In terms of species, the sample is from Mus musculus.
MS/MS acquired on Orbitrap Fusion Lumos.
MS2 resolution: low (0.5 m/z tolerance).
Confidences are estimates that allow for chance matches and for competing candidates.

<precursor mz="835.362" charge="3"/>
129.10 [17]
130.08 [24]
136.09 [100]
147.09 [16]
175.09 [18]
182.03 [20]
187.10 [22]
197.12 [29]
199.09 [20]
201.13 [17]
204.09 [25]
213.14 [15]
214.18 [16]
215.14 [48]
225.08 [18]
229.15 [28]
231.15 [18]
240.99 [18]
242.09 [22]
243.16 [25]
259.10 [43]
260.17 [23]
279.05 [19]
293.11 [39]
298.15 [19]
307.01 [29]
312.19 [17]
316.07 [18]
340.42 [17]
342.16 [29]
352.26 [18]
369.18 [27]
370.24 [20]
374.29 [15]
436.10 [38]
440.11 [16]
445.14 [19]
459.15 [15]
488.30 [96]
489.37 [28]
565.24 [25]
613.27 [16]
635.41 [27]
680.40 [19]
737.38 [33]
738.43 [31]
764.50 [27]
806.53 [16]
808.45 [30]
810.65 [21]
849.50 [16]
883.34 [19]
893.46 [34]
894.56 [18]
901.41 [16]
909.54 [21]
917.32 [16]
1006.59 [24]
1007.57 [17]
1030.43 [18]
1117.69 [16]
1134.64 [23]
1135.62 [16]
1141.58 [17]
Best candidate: ELSEES[+79.9663]EDEELQLEEFPMLK
Confidence: moderate
Runners-up: ELS[+79.9663]EESEDEELQLEEFPMLK - very weak
Peak labels, taking the likeliest candidate: y4 at 488.30, a2 at 215.14, y7 at 893.46, y4 13C at 489.37, y5 at 635.41, y6 at 764.50, b2 at 243.16, y8 at 1006.59, y1-NH3 at 130.08, y9 at 1134.64, y7 13C at 894.56, b9-H3PO4 at 1030.43, y8 13C at 1007.57, y1-H2O at 129.10, b3-H2O at 312.19, b8-H3PO4 at 901.41, y1 at 147.09, y9 13C at 1135.62, b13++ at 806.53, b4 at 459.15, y3-NH3 at 374.29